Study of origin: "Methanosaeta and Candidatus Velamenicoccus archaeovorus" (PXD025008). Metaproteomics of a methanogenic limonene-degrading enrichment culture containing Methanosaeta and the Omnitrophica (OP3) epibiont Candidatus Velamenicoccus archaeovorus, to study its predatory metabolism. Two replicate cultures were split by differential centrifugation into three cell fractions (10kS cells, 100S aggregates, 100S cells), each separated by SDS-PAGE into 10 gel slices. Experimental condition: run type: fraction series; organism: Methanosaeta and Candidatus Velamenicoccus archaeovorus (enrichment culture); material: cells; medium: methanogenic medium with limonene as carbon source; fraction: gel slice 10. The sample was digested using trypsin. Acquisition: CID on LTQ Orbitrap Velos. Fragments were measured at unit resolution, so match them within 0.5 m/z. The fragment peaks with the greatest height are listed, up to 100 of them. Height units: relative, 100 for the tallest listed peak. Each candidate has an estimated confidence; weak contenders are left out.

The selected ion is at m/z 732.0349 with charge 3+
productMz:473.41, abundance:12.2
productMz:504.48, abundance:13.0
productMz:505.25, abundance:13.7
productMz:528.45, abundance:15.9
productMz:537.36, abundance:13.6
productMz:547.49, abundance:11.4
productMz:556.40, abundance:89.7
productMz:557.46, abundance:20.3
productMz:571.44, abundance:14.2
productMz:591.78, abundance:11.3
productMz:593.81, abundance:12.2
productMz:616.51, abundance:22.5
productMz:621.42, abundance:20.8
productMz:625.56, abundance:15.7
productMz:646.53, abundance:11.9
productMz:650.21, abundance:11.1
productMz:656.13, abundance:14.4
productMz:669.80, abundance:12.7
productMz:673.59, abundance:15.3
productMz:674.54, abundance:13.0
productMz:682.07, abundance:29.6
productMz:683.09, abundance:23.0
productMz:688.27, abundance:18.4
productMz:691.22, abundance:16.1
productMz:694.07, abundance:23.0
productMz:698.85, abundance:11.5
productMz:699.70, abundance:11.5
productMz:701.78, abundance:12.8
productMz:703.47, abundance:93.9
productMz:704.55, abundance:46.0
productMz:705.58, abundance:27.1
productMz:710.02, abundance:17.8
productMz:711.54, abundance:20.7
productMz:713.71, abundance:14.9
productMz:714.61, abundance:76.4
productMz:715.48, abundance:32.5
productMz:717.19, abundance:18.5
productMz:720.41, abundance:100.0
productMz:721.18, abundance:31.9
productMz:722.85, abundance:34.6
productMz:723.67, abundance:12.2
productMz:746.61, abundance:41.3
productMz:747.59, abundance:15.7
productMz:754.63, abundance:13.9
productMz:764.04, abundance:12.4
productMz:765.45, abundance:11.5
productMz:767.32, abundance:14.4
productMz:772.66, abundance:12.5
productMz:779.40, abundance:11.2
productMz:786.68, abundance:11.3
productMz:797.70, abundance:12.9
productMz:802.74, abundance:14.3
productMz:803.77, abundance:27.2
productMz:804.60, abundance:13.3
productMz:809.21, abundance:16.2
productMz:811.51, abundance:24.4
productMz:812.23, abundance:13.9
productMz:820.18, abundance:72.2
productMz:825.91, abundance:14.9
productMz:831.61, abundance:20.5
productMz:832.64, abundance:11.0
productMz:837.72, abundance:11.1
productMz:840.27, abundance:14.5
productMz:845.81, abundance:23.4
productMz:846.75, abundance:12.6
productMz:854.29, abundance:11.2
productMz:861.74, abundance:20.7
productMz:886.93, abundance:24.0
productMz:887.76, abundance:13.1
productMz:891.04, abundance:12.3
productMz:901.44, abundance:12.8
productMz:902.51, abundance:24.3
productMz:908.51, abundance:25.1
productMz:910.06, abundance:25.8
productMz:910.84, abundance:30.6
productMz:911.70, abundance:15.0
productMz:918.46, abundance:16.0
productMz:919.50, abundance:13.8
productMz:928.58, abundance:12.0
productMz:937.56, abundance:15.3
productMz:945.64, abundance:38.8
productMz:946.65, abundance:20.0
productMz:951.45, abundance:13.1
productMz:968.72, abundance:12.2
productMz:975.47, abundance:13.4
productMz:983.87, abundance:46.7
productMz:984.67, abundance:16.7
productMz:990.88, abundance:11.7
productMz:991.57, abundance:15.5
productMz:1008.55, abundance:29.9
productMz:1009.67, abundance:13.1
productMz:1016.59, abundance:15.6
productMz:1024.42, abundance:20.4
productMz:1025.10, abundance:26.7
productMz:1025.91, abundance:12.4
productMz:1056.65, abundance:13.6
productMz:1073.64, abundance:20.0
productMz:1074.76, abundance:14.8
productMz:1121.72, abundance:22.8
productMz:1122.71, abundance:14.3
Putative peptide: NNM[+15.9949]EFDKIIQNQFPAQIK
ID confidence: almost certain, 99%
Other contenders: nothing close
Calculated mass: 2193.0888 Da
Residues the ladder does not order: F5-D6, K7-I8, P14-K18
Peak identities: b4 at 505.25, y9^2 at 537.36, y5 at 556.40, y5+i at 557.46, b10^2 at 625.56, y6 at 703.47, y6+i at 704.55, y12^2 at 714.61, b12^2 at 746.61, b6 at 767.32, b13^2 at 820.18, y7 at 831.61, y7+i at 832.64, y14^2 at 845.81, y15^2 at 910.06, y8 at 945.64, y8+i at 946.65, y16^2 at 983.87, b8 at 1008.55, b8+i at 1009.67, y9 at 1073.64, y9+i at 1074.76, b9 at 1121.72, b9+i at 1122.71